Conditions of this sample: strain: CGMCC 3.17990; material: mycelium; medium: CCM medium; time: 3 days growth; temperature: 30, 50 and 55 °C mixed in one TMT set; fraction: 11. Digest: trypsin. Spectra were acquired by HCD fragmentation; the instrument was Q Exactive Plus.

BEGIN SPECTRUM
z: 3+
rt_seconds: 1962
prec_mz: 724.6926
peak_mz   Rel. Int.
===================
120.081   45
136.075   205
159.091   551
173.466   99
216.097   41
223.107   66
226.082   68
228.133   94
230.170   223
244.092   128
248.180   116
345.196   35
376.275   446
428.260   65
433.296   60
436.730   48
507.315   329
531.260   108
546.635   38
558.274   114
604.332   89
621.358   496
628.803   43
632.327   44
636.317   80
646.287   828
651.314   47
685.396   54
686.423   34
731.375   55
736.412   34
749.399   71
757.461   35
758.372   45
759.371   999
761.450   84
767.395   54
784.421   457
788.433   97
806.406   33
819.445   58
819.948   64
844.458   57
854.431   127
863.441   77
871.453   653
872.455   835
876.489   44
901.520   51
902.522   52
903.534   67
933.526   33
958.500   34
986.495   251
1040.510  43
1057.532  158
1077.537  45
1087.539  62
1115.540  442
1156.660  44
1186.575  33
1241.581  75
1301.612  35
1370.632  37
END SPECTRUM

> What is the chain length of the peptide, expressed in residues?
It contains 14 residues.

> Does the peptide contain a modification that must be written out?
Yes, the peptide has a TMT 6/10/11-plex tag on the N-terminus and a TMT 6/10/11-plex tag on K14.

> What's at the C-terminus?
K, lysine.

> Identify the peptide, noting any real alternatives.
{"(tmt)-DADDILNEWSYNMK(tmt)": 0.99}

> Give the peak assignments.
y1 = 376.28, y2 = 507.32, y3 = 621.36, y4 = 784.42, y5 = 871.45, y6 = 1057.53, y7 = 1186.58, b1 = 345.20, b3 = 531.26, b4 = 646.29, b5 = 759.37, b6 = 872.46, b7 = 986.50, b8 = 1115.54, b9 = 1301.61, y3-NH3 = 604.33, y4-NH3 = 767.40, y6-NH3 = 1040.51, b10-H2O = 1370.63, a5 = 731.38, a6 = 844.46, a7 = 958.50, a8 = 1087.54, internal-NE-CO = 216.10, internal-NE-H2O = 226.08, internal-LN = 228.13, internal-NE = 244.09, imm. Y = 136.08, imm. W = 159.09, whole tag = 230.17

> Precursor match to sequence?
m/z calculated: 724.6943. Resulting error: -2.3 ppm.

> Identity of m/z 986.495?
The ion b7 accounts for m/z 986.495: the first 7 residues (DADDILN), charge 1+.

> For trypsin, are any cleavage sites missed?
No.